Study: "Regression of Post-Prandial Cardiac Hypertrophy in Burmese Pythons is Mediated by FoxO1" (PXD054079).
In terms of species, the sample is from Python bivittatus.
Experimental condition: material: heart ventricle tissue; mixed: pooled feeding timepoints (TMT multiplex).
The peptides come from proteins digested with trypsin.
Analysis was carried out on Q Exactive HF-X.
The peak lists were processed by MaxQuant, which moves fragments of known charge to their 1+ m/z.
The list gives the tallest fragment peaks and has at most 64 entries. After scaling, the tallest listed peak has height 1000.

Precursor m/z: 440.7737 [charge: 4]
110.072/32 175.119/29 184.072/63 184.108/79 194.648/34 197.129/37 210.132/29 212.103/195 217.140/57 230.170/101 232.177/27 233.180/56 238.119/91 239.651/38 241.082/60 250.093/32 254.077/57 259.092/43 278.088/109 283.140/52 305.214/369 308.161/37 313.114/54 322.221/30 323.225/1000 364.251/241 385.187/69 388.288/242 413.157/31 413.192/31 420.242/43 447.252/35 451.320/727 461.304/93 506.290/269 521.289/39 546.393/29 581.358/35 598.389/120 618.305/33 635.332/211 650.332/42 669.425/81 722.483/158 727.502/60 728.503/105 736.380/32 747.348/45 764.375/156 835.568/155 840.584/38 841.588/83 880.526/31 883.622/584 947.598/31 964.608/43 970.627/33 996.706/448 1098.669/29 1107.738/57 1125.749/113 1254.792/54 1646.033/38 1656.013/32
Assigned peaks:
m/z 305.21: tag ion
m/z 451.32: y1
m/z 506.29: b2
m/z 618.31: b3-NH3
m/z 635.33: b3
m/z 736.38: a4
m/z 747.35: b4-NH3
m/z 764.38: b4
m/z 883.62: y2
m/z 996.71: y3
m/z 1107.74: y4-H2O
m/z 1125.75: y4
m/z 1254.79: y5
Candidates: {"[+304.2071]-NSEELK[+304.2071]K[+304.2071]": "firm"}
Mods: a TMTpro tag on the N-terminus, a TMTpro tag on K6 and a TMTpro tag on K7 | Elemental formula: C59[13C]21H137N13[15N]6O23 | Mass error: -0.2 ppm | Order not shown by the fragments: N1-S2